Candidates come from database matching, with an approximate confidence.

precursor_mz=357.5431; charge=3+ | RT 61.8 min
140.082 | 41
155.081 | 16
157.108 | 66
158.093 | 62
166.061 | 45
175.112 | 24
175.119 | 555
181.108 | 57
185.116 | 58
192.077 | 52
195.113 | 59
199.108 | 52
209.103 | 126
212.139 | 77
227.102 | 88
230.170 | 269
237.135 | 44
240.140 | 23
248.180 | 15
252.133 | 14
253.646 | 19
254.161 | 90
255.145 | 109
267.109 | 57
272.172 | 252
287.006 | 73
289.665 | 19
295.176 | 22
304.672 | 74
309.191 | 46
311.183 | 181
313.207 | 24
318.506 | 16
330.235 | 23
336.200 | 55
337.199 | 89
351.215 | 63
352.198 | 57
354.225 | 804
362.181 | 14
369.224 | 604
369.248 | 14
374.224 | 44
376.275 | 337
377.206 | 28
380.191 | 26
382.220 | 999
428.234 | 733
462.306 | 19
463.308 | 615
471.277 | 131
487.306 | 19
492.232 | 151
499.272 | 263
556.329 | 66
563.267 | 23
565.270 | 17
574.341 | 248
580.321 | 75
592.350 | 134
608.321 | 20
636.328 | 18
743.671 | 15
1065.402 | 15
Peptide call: RPGAPESK[TMT6plex] [0.99]
Modified residues: a TMT 6/10/11-plex tag on K8
Chemical formula: C43[13C]4H80N13[15N]O14
Mass error: -0.8 ppm
Explained intensity: 46%
Neutral mass: 1069.607 Da
Order not fixed by the main ion series: R1-P2
Assignments:
376.28 y1 +K[TMT6plex]
463.31 y2 +S
592.35 y3 +E
254.16 b2 +RP
311.18 b3 +G
382.22 b4 +A
240.14 b5(2+) +P
608.32 b6 +E
574.34 y3-18
336.20 y4-18(2+)
237.14 b2-17
354.23 a4
580.32 a6
230.17 tag ion

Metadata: The sample under study is from Homo sapiens. Protease used: trypsin. Instrument and fragmentation method: Q Exactive, HCD.